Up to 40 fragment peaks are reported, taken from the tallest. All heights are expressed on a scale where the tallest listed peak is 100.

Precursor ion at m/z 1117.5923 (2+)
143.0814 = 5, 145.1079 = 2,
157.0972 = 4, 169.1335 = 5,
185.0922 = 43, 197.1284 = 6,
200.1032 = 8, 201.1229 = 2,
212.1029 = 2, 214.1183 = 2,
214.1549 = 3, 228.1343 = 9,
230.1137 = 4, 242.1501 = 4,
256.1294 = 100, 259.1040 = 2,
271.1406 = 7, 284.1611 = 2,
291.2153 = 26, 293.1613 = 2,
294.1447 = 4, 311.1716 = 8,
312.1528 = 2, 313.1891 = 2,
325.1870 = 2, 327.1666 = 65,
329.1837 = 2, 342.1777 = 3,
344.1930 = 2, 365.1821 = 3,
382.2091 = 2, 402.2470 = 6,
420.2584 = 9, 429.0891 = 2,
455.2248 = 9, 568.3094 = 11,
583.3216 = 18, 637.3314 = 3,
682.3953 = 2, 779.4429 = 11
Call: (ac)-AAAAQLSLTQLSSGNPVYEK(itraq4) - 0.99
Mods: acetylation on the N-terminus and an iTRAQ 4-plex tag on K20
Mass error: -0.5 ppm
Bonds covered: 10 of 19
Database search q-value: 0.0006
From protein: Epidermal growth factor receptor substrate 15 (EPS15, P42566)
Protein's organism: Homo sapiens
Measured neutral mass: 2233.170 Da
Residues whose order the peaks leave open: A1-A2, S7-N15
Marked peaks:
143.0814 = 5 = internal-AA, 145.1079 = 2 = tag ion,
157.0972 = 4 = a2, 169.1335 = 5 = internal-PV-CO,
185.0922 = 43 = b2, 197.1284 = 6 = internal-PV,
200.1032 = 8 = internal-AQ, 201.1229 = 2 = internal-LS,
212.1029 = 2 = internal-NP, 214.1183 = 2 = internal-AAA,
214.1549 = 3 = internal-QL-CO, 228.1343 = 9 = a3,
230.1137 = 4 = internal-TQ, 242.1501 = 4 = internal-QL,
256.1294 = 100 = b3, 259.1040 = 2 = internal-SGN,
271.1406 = 7 = internal-AAQ, 284.1611 = 2 = ?,
291.2153 = 26 = y1, 293.1613 = 2 = ?,
294.1447 = 4 = ?, 311.1716 = 8 = internal-NPV,
312.1528 = 2 = ?, 313.1891 = 2 = internal-AQL,
325.1870 = 2 = ?, 327.1666 = 65 = b4,
329.1837 = 2 = internal-QLS, 342.1777 = 3 = internal-AAAQ,
344.1930 = 2 = ?, 365.1821 = 3 = ?,
382.2091 = 2 = ?, 402.2470 = 6 = y2-H2O,
420.2584 = 9 = y2, 429.0891 = 2 = ?,
455.2248 = 9 = b5, 568.3094 = 11 = b6,
583.3216 = 18 = y3, 637.3314 = 3 = b7-H2O,
682.3953 = 2 = y4, 779.4429 = 11 = y5

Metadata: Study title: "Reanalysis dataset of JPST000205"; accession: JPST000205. The origin of the sample is Homo sapiens. Experimental condition: strain: HCT116; material: cells; health: colorectal cancer; itraq mix: metastatic clone (116, 117) vs non-metastatic parent clone (114, 115). Cleavage enzyme: trypsin. Acquisition instrument: LTQ Orbitrap Velos.